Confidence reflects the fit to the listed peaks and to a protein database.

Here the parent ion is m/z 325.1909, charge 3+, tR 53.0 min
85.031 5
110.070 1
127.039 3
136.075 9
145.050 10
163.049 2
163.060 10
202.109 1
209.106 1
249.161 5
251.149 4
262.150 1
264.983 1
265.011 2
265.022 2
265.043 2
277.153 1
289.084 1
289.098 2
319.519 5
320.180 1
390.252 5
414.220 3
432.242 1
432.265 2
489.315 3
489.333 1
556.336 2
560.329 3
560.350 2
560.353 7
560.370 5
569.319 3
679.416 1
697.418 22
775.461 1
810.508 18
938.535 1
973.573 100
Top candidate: YLHAVSRK
Probability correct: 98%
Formula: C44H72N14O11; Precursor mass error: +0.4 ppm; Share of listed intensity explained: 72%; Bonds covered: 5 of 7
Annotation:
  110.07 immonium H
  136.08 immonium Y
  249.16 a2+
  277.15 b2+
  319.52 precursor-NH3+++
  390.25 y3+
  414.22 b3+
  489.32 y4+
  560.35 y5+
  679.42 y6-H2O+
  697.42 y6+
  810.51 y7+
  973.57 precursor+

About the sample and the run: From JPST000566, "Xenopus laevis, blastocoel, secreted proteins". Species: Xenopus laevis. Protease used: trypsin.